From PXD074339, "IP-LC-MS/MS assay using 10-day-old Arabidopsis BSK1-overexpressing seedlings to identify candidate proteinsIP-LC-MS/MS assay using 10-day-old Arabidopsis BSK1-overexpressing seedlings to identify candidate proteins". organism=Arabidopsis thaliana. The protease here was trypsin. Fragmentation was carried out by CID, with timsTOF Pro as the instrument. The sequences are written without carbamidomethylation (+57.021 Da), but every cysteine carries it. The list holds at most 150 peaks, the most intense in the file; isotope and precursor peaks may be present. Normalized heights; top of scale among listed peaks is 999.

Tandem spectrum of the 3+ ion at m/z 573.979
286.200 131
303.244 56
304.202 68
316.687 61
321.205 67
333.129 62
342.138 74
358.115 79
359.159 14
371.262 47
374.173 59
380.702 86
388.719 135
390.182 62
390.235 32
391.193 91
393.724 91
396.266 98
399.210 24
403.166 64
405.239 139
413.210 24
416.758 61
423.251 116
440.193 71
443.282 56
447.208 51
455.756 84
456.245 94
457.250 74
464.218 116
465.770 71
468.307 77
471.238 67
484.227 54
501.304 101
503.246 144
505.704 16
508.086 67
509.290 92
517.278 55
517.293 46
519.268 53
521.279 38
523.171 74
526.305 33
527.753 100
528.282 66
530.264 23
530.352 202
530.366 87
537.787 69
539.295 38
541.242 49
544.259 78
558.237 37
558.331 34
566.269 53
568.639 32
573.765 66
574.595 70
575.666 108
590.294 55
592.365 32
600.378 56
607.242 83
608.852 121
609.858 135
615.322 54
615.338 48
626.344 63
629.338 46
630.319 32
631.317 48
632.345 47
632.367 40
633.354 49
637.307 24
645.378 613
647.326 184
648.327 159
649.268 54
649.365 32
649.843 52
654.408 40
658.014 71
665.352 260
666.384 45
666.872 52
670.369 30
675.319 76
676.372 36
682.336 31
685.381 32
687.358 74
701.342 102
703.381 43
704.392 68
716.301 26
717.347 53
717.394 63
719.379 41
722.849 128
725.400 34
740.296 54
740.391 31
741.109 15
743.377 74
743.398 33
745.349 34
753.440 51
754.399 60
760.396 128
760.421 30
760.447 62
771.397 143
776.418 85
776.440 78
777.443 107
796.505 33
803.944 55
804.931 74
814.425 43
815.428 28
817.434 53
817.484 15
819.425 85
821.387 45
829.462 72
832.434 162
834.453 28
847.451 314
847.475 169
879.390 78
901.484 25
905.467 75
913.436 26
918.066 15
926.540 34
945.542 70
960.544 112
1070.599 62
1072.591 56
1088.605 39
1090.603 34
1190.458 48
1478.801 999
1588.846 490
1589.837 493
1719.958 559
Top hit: LQFDKQLAMDNIRK, near certain, 99%
Calculated mass: 1718.9138 Da
Bond coverage: 9 of 13
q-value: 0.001
Observed mass: 1718.915 Da
Residues the ladder does not order: F3-D4, N11-K14
Marked peaks: 380.702 = b6++, 388.719 = y6++, 530.352 = y4, 608.852 = y10++, 615.322 = b5-NH3, 632.345 = b5, 645.378 = y5, 743.377 = b6-NH3, 760.396 = b6, 776.418 = y6, 803.944 = y13++, 847.451 = y7, 960.544 = y8, 1070.599 = y9-H2O, 1088.605 = y9, 1478.801 = y12, 1588.846 = y13-H2O, 1589.837 = y13-H2O isotope